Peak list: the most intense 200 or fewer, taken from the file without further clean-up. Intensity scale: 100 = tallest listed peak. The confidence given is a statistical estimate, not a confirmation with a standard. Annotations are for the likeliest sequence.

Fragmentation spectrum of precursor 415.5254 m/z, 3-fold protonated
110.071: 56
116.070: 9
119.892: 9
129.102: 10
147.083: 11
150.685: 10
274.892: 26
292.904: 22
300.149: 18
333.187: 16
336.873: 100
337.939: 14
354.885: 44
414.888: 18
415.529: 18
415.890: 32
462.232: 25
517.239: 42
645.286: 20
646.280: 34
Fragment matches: 333.187 [y3 +ASR], 462.232 [y4 +E], 300.149 [y5++ +H], 517.239 [b5], 646.280 [b6 +E], 415.529 [precursor+++], 110.071 [imm H]
Top hit: RGTSDEHEASR, 0.90
PTMs: none | Elemental formula: C47H77N19O21 | Share of listed intensity explained: 39% | Bonds covered: 4 of 10 | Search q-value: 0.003 | Measured neutral mass: 1243.554 Da | Residues whose order the peaks leave open: R1-D5, A9-R11

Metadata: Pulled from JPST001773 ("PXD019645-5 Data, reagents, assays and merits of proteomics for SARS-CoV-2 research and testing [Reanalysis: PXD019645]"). Proteolysis: trypsin. Acquisition instrument: Orbitrap Fusion Lumos.